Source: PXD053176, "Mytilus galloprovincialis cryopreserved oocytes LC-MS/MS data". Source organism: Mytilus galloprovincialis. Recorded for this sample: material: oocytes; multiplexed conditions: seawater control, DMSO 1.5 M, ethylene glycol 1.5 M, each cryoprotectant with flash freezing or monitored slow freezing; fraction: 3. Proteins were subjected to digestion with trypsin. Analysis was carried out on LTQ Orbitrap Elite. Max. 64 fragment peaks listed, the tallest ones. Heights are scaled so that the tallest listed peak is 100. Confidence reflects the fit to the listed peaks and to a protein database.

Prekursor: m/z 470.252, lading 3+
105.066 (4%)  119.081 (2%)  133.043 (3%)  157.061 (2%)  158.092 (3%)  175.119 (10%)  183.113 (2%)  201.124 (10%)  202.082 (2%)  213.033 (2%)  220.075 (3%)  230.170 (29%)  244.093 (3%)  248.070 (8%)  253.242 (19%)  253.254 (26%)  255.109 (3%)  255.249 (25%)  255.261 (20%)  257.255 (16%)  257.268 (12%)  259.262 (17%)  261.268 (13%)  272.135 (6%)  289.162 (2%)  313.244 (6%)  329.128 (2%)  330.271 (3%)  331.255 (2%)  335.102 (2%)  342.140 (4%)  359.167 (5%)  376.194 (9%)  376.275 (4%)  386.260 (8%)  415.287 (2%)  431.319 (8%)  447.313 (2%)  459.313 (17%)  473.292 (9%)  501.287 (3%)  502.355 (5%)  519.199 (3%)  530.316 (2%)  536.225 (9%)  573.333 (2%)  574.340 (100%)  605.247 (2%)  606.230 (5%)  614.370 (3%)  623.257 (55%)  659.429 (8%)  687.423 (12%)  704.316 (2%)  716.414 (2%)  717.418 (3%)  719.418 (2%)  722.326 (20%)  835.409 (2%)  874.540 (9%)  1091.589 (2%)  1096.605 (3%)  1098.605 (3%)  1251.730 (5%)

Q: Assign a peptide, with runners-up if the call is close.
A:
1. TK[TMT6plex]DLVSC[Carbamidomethyl]SNR 0.99

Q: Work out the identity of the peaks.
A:
  175.119 y(1)
  289.162 y(2)
  376.194 y(3)
  536.225 y(4)
  623.257 y(5)
  722.326 y(6)
  835.409 y(7)
  459.313 b(2)
  574.340 b(3)
  687.423 b(4)
  158.092 y(1)-NH3
  272.135 y(2)-NH3
  359.167 y(3)-NH3
  519.199 y(4)-NH3
  605.247 y(5)-H2O
  606.230 y(5)-NH3
  704.316 y(6)-H2O
  431.319 a(2)
  659.429 a(4)
  202.082 int SN
  220.075 int SC[Carbamidomethyl]-CO
  248.070 int SC[Carbamidomethyl]
  335.102 int SC[Carbamidomethyl]S
  473.292 int K[TMT6plex]D
  133.043 imm(C(cam))
  230.170 cleaved tag